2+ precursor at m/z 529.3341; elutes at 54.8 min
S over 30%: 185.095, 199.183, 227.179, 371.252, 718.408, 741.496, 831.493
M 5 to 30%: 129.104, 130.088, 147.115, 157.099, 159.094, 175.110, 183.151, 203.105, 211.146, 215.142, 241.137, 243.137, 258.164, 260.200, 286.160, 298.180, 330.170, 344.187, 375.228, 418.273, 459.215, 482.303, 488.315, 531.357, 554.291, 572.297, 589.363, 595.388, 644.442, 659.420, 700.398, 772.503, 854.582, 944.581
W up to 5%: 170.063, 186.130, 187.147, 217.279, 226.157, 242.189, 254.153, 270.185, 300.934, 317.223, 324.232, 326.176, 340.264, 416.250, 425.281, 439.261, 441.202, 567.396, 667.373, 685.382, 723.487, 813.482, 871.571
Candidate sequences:
  LLIETIDLK (confidence 0.65)
  LLIETLDLK (confidence 0.30)
Mass alone cannot separate the I and L versions.
Explained peaks for the first candidate:
147.115 → y1
260.200 → y2
375.228 → y3
488.315 → y4
589.363 → y5
718.408 → y6
831.493 → y7
416.250 → y7²⁺
944.581 → y8
227.179 → b2
340.264 → b3
129.104 → y1-H2O
130.088 → y1-NH3
242.189 → y2-H2O
700.398 → y6-H2O
813.482 → y7-H2O
199.183 → a2
187.147 → internal TI-CO
215.142 → internal TI
243.137 → internal IE
326.176 → internal IET-H2O
330.170 → internal TID
344.187 → internal IET
459.215 → internal ETID
Probable co-eluting peptide: TTIPILTGIK/2 at m/z 528.84, with b2 203.105, y3 317.223, y4 418.273, y5 531.357, y6 644.442, y7 741.496, y8 854.582

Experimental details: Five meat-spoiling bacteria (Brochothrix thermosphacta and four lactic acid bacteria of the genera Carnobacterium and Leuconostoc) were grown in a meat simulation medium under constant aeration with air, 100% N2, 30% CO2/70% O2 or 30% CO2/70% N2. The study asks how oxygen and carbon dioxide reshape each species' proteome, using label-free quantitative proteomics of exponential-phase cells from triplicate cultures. Experimental condition: material: bacterial cells; medium: meat simulation medium; time: exponential growth phase. Enzyme: trypsin. Mass spectrometer Q Exactive HF-X, fragmentation HCD.